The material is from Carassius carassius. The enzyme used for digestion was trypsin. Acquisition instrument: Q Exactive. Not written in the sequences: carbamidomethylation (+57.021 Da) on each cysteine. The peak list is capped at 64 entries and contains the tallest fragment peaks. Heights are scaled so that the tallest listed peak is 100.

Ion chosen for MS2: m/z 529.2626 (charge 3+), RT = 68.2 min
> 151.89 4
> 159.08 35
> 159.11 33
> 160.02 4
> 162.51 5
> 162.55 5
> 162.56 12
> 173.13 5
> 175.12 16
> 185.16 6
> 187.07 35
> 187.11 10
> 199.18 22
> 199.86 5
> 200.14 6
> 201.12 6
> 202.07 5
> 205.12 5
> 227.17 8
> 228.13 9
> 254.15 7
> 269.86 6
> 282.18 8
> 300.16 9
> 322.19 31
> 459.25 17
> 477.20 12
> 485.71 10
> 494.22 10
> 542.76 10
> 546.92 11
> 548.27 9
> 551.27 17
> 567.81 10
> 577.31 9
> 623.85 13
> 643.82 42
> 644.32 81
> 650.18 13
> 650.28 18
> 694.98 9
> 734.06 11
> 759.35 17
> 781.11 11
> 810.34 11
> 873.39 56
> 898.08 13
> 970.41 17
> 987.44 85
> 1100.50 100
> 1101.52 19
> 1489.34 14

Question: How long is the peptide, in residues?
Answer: The peptide has 14 residues.

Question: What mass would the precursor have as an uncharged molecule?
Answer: That works out to 1584.766 Da: (m/z − 1.00728) × 3.

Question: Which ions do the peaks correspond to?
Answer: 159.08 a2 | 159.11 int. SV-CO | 173.13 int. IS-CO | 175.12 y1 | 187.07 b2 | 187.11 int. SV | 200.14 int. LN-CO | 201.12 int. IS | 228.13 int. LN | 300.16 b3 | 322.19 y2 | 459.25 y3 | 485.71 y8-NH3++ | 494.22 y8++ | 643.82 y11++ | 644.32 y5 | 759.35 y6 | 873.39 y7 | 970.41 y8-NH3 | 987.44 y8

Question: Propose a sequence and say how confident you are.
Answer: DAISVLNNDGQHFR
Estimated probability: 99%
Close rivals: nothing close

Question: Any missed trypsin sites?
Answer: Missed sites: 0.

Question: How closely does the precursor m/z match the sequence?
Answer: Referenced to the computed m/z of 529.2621, the error is +0.9 ppm.

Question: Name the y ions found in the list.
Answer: y1, y2, y3, y5, y6, y7, y8 and y11.

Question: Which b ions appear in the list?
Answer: b2 and b3.